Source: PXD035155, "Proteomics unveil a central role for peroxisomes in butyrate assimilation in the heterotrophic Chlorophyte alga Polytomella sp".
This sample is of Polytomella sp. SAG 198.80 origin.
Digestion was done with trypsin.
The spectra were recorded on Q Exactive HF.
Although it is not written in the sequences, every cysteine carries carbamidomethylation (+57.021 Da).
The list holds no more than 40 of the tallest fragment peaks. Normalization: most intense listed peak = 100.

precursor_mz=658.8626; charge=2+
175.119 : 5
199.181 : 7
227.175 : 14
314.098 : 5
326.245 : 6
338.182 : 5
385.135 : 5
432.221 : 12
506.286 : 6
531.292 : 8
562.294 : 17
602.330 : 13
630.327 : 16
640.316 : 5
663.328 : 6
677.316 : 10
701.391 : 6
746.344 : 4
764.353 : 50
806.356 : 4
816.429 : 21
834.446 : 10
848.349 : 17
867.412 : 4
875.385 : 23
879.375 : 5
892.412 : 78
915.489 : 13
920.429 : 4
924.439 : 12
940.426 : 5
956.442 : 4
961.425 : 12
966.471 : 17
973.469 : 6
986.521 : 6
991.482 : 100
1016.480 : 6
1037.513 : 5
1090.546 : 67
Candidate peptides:
  LLVVQSDQSTAR (prob. 99%)
Elemental formula: C55H97N17O20
Precursor error: +0.8 ppm
Matched intensity: 63%
Protein match: Damage-control phosphatase ARMT1-like metal-binding domain-containing protein (PPAR00522_LOCUS788, A0A7S0UPF3)
Precursor neutral mass: 1315.711 Da
Residues the ladder does not order: Q8-A11
Peaks accounted for:
- 175.119: y1
- 199.181: a2
- 227.175: b2
- 326.245: b3
- 562.294: y5
- 677.316: y6
- 746.344: y7-H2O
- 764.353: y7
- 875.385: y8-NH3
- 892.412: y8
- 973.469: y9-H2O
- 991.482: y9
- 1090.546: y10